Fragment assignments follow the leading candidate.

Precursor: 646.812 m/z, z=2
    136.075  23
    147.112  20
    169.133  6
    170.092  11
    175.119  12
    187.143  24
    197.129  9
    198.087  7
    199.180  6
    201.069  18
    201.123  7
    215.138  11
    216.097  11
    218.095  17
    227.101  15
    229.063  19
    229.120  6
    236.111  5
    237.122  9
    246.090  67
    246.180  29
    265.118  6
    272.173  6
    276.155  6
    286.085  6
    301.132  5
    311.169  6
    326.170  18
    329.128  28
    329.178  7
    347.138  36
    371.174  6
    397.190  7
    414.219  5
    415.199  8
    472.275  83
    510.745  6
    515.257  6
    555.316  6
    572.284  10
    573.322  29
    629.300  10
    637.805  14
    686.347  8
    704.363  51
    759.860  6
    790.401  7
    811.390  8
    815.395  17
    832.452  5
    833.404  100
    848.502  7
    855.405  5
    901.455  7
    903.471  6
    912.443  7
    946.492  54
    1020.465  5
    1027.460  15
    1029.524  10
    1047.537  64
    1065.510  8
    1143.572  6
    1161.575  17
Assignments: {"147.112": "y1", "187.143": "internal TL-CO", "197.129": "internal TL-H2O", "198.087": "internal NT-H2O", "201.123": "internal EV-CO", "215.138": "internal TL", "216.097": "internal NT", "218.095": "a2", "227.101": "internal PE", "229.063": "b2-NH3", "229.120": "internal EV", "246.090": "b2", "246.180": "y2", "311.169": "internal NTL-H2O", "326.170": "internal PEV", "329.128": "b3-H2O", "329.178": "internal NTL", "347.138": "b3", "472.275": "y4", "555.316": "y5-H2O", "572.284": "y10-H2O^2", "573.322": "y5", "637.805": "p-H2O^2", "686.347": "y6-H2O", "704.363": "y6", "815.395": "y7-H2O", "833.404": "y7", "946.492": "y8", "1029.524": "y9-H2O", "1047.537": "y9", "1143.572": "y10-H2O", "1161.575": "y10"}
Possible peptides:
  MNTLEMTPEVK (99%)
Formula: C54H93N13O19S2
Theoretical neutral mass: 1291.6152 Da
Share of listed intensity explained: 76%
Cleavages seen: 9 of 10
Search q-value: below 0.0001
Measured neutral mass: 1291.609 Da

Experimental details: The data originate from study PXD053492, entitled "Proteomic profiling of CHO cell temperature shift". The specimen is from Cricetulus griseus. Recorded for this sample: strain: CHO-K1 (monoclonal antibody producing); material: cells; medium: SFM-II; treatment: 37 °C (no shift). The digesting enzyme was trypsin. Acquisition details: instrument Orbitrap Eclipse, fragmentation HCD.